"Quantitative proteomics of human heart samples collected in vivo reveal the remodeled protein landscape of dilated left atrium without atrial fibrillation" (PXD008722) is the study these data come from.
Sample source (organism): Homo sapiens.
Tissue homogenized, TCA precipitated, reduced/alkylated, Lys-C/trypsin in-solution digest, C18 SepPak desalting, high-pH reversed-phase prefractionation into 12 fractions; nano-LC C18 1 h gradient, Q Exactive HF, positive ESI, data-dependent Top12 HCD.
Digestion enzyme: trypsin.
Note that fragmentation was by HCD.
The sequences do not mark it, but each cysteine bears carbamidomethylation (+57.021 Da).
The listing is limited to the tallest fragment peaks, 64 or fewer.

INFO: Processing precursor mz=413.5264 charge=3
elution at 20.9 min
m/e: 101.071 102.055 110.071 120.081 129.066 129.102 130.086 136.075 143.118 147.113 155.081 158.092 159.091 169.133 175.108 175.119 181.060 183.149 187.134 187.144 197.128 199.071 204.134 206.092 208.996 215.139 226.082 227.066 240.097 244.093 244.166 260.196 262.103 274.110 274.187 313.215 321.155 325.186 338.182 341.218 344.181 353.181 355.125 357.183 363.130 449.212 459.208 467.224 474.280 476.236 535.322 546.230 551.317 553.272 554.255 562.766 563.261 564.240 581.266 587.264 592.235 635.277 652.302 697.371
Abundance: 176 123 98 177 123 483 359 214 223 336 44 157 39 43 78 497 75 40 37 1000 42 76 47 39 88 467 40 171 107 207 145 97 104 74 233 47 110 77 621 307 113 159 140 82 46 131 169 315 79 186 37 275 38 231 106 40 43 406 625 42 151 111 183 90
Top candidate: TLEDQANEYR [confident]
Share of listed intensity explained: 51%
Bonds covered: 8 of 9
Source protein: Myosin-6 (MYH6, P13533)
Neutral mass: 1237.557 Da
Peak assignments:
187.14	a2
581.27	y4
338.18	y2
175.12	y1
215.14	b2
564.24	y4-NH3
467.22	y3
136.08	Imm-Y
244.09	int DQ
652.30	y5
101.07	Imm-Q
459.21	b4
158.09	y1-NH3
449.21	y3-H2O
102.06	Imm-E
344.18	b3
635.28	y5-NH3
321.16	y2-NH3
563.26	y4-H2O
587.26	b5
197.13	b2-H2O